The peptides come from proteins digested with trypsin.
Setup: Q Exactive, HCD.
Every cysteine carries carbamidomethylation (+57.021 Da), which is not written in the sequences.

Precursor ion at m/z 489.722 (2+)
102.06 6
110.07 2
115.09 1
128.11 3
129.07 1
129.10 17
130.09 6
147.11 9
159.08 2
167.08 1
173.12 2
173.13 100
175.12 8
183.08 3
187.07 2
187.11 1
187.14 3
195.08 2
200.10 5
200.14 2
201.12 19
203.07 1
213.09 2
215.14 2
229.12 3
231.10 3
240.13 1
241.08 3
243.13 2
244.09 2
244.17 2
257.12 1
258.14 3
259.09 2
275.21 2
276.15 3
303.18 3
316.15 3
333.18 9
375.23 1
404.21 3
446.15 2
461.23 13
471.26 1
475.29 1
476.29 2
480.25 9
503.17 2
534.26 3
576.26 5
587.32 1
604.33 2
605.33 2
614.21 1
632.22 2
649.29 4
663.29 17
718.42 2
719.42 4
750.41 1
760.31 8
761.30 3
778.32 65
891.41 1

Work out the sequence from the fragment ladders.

Precursor record: m/z 489.722 | charge 2+ | neutral mass 977.429 Da.

Here is the y series, read from the C-terminus and starting from water plus a proton (19.018):
y1 147.11: +128.09 = K
y2 276.15: +129.04 = E
y3 333.18: +57.03 = G
y4 404.21: +71.03 = A
y5 461.23: +57.02 = G
y6 576.26: +115.03 = a gap consistent with D
y7 663.29: +87.03 = S
y8 778.32: +115.03 = D
y9 891.41: +113.09 = L/I
Spacing between the final y ion and MH+: 87.03 = S

Series: b; read from: N-terminus; start: a proton (1.007):
b2 201.12: +200.11 = a gap consistent with L/I + S, or T + V
b3 316.15: +115.03 = D

Combined: SLDS(115.03 Da)GAGEK. These steps give only the mass of each gap. Mass does not tell L from I, so L stands for either.

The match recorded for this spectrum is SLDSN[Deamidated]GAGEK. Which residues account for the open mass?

115.03: N[Deamidated], 115.027 by calculation
Total: 977.430 Da calculated, 977.429 Da from the precursor.

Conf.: 0.99
Fragment assignments:
102.06 → imm E
129.07 → internal-GA
129.10 → y(1)-18
130.09 → y(1)-17
147.11 → y(1)
159.08 → internal-GE-28
173.13 → a(2)
187.07 → internal-GE
201.12 → b(2)
203.07 → internal-DS
229.12 → internal-LD
244.09 → internal-N[Deamidated]GA
258.14 → y(2)-18
276.15 → y(2)
316.15 → b(3)
333.18 → y(3)
404.21 → y(4)
461.23 → y(5)
576.26 → y(6)
663.29 → y(7)
760.31 → y(8)-18
761.30 → y(8)-17
778.32 → y(8)
891.41 → y(9)